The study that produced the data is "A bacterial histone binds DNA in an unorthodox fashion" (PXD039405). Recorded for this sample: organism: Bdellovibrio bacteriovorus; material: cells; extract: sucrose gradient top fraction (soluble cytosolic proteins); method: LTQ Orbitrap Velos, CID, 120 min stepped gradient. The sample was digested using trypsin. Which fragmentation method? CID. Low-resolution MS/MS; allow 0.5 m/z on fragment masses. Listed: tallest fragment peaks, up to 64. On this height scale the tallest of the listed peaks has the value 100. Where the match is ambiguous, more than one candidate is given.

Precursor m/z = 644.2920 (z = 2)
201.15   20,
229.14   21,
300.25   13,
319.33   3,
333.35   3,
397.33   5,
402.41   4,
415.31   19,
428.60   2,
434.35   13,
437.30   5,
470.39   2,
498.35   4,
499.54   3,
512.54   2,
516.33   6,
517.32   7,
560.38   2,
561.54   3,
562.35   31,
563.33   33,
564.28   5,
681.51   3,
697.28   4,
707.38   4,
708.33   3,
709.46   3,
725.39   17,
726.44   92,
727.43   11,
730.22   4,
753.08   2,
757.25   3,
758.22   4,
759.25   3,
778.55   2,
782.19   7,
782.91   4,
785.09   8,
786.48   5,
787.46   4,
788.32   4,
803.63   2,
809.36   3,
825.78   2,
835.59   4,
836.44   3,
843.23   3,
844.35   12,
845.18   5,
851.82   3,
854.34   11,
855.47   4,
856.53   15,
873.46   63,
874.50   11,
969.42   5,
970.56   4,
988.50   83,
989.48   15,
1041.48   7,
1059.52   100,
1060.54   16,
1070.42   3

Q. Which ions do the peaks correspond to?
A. 201.15 -> a2 or y2-NH3, 229.14 -> b2, 300.25 -> b3, 319.33 -> y3, 397.33 -> b4-H2O, 415.31 -> b4, 434.35 -> y4, 437.30 -> y7^2, 562.35 -> b5, 563.33 -> y5, 564.28 -> y5+i, 707.38 -> b6-H2O, 725.39 -> b6, 726.44 -> y6, 727.43 -> y6+i, 854.34 -> b7, 856.53 -> y7-NH3, 873.46 -> y7, 874.50 -> y7+i, 969.42 -> b8, 988.50 -> y8, 989.48 -> y8+i, 1041.48 -> y9-H2O, 1059.52 -> y9, 1060.54 -> y9+i, 1070.42 -> b9

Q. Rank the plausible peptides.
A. DLADFYEDTAK
Assignment confidence: near certain
Alternative assignments: n/a